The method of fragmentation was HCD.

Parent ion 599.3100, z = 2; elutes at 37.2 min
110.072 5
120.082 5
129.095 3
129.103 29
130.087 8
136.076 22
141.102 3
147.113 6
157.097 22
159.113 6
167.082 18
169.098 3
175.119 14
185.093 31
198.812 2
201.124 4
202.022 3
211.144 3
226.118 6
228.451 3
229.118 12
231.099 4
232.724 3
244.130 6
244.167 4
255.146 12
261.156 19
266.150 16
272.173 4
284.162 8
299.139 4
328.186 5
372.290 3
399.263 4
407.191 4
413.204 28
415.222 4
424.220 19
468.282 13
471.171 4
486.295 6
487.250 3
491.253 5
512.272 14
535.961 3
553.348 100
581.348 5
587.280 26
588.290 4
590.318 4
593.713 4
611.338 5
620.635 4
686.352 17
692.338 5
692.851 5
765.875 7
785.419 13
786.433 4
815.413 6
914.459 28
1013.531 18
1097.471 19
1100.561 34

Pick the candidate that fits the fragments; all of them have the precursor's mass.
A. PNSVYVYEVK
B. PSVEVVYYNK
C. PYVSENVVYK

B

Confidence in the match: secure
Marked peaks:
147.113,y_1
261.156,y_2
424.220,y_3
587.280,y_4
686.352,y_5
785.419,y_6
914.459,y_7
1013.531,y_8
1100.561,y_9
185.093,b_2
284.162,b_3
413.204,b_4
512.272,b_5
611.338,b_6
129.103,y_1-H2O
130.087,y_1-NH3
244.130,y_2-NH3
407.191,y_3-NH3
167.082,b_2-H2O
266.150,b_3-H2O
157.097,a_2
201.124,int(VE-CO)
229.118,int(VE)
328.186,int(VEV)
415.222,int(SVEV)
491.253,int(EVVY)
136.076,imm(Y)